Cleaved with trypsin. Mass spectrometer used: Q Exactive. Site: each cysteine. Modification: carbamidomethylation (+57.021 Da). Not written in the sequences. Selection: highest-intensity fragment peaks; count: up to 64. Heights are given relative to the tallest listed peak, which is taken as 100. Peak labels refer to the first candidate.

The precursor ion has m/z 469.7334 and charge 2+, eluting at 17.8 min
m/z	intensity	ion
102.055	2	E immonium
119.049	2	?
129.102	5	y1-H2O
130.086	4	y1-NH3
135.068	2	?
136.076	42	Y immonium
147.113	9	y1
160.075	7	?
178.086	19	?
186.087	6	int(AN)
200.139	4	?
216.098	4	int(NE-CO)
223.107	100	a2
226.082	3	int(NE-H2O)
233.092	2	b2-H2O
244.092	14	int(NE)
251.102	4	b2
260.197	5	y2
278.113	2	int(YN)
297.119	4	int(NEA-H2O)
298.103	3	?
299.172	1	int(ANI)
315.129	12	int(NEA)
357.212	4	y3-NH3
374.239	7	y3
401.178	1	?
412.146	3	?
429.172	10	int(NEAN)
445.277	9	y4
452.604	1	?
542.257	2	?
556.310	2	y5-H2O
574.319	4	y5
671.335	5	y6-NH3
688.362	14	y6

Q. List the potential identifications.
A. SYNEANIK - 0.99

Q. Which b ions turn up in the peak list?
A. b2.

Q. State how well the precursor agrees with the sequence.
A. We calculate m/z 469.7325, so the error is +1.8 ppm.

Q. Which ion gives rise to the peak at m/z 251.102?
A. The peak at m/z 251.102 is b2: the first 2 residues (SY), charge 1+.